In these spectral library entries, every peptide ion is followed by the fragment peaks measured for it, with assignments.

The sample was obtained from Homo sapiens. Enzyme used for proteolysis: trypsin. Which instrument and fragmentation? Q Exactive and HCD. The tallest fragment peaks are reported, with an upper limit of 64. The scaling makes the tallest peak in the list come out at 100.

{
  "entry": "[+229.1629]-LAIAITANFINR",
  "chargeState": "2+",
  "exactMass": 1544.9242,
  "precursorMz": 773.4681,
  "ms2": [[120.081,23,"F immonium"],[136.076,11],[156.077,3],[157.133,3,"int(AI-CO)"],[158.092,3,"y1-NH3"],[159.092,4],[175.119,25,"y1"],[175.156,4],[183.149,3],[185.129,7,"int(AI)"],[186.153,3],[188.160,4],[199.108,3],[201.124,4],[227.103,8],[228.134,3,"int(IN)"],[229.167,3],[230.170,100,"intact tag"],[233.165,3],[242.114,3],[248.181,21],[262.119,3,"int(NF)"],[272.135,8,"y2-NH3"],[287.135,3,"int(TAN)"],[289.162,3,"y2"],[315.260,24,"a1"],[333.155,3,"int(ANF)"],[343.254,40,"b1"],[376.276,25],[386.296,10,"a2"],[397.770,8],[406.775,4],[414.291,50,"b2"],[433.293,4],[489.360,3],[499.381,8,"a3"],[527.375,24,"b3"],[598.412,35,"b4"],[627.404,3],[646.331,3,"y5-NH3"],[711.497,14,"b5"],[734.398,4,"y6"],[764.955,4,"parent-NH3^2"],[794.534,3,"b6-H2O"],[812.548,10,"b6"],[825.467,3],[835.441,12,"y7"],[865.565,3,"b7-H2O"],[883.587,3,"b7"],[916.500,3],[948.527,11,"y8"],[972.561,3],[997.626,13,"b8"],[1019.565,25,"y9"],[1051.561,9],[1132.644,17,"y10"],[1144.693,4,"b9"],[1203.688,34,"y11"],[1215.130,3],[1316.761,10],[1372.781,3],[1387.797,15],[1388.814,21],[1389.808,42]]
}
Assignment confidence: 99%

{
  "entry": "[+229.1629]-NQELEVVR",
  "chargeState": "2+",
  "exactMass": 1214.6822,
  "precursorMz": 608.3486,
  "ms2": [[120.081,4],[120.135,2],[123.269,2],[136.076,3],[144.618,2],[158.092,12,"y1-NH3"],[171.149,4],[171.577,2],[173.150,3],[175.119,77,"y1"],[179.346,3],[186.380,2],[188.160,6],[206.108,3],[230.170,36,"intact tag"],[233.627,3],[243.134,6,"int(EL)"],[248.181,4],[257.160,15,"y2-NH3"],[271.488,3],[274.187,7,"y2"],[316.218,5,"a1"],[344.212,14,"b1"],[355.126,3],[361.240,4],[371.190,3,"int(QEL)"],[372.151,3],[373.255,28,"y3"],[376.275,3],[395.918,3],[444.276,7,"a2"],[451.745,3],[472.271,14,"b2"],[573.319,15,"a3"],[599.345,5,"parent-H2O^2"],[601.314,58,"b3"],[615.382,20,"y5"],[630.198,4],[712.809,4],[714.396,34,"b4"],[724.555,4],[786.198,4],[815.444,18,"a5"],[843.439,100,"b5"],[872.482,6,"y7"],[916.037,5],[942.504,32,"b6"],[951.427,4],[969.504,6],[979.252,4],[986.527,15],[1040.536,7],[1041.551,15],[1057.563,19],[1058.561,57],[1060.569,34],[1061.566,36]]
}
Assignment confidence: 99%

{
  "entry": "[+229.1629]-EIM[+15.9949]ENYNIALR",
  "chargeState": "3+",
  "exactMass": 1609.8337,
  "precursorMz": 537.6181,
  "ms2": [[120.081,6],[136.076,61,"Y immonium"],[157.134,12,"int(IA-CO)"],[158.092,12,"y1-NH3"],[167.055,16],[175.119,56,"y1"],[181.060,6],[185.128,10,"int(IA)"],[200.140,11,"int(NI-CO)"],[226.082,7],[228.134,8,"int(NI)"],[230.170,47,"intact tag"],[233.092,6],[248.180,68],[261.087,7],[271.176,13,"y2-NH3"],[278.113,11,"int(NY)"],[288.203,16,"y2"],[299.062,49],[299.171,8,"int(NIA)"],[310.170,6],[328.694,13],[331.217,19,"a1"],[342.214,9,"y3-NH3"],[342.692,13],[344.124,6],[344.976,8],[359.213,75,"b1"],[359.240,43,"y3"],[368.197,12],[376.276,24],[377.201,11],[390.707,7],[391.199,6,"int(YNI)"],[416.037,8],[444.301,32,"a2"],[449.728,7],[457.261,23],[458.734,6],[472.296,100,"b2"],[472.325,41,"y4"],[473.328,47],[478.807,6],[481.245,6],[482.308,8],[498.237,6],[542.350,6],[555.334,26,"b3-CH4SO"],[569.340,16,"y5-NH3"],[570.345,26],[586.368,47,"y5"],[596.352,6],[619.333,29,"b3"],[684.376,11,"b4-CH4SO"],[720.380,7,"a4"],[732.404,6,"y6-NH3"],[733.412,6],[748.375,15,"b4"],[749.431,28,"y6"],[798.421,15,"b5-CH4SO"],[862.416,16,"b5"],[863.472,7,"y7"],[917.506,6],[918.499,6]]
}
Assignment confidence: 99%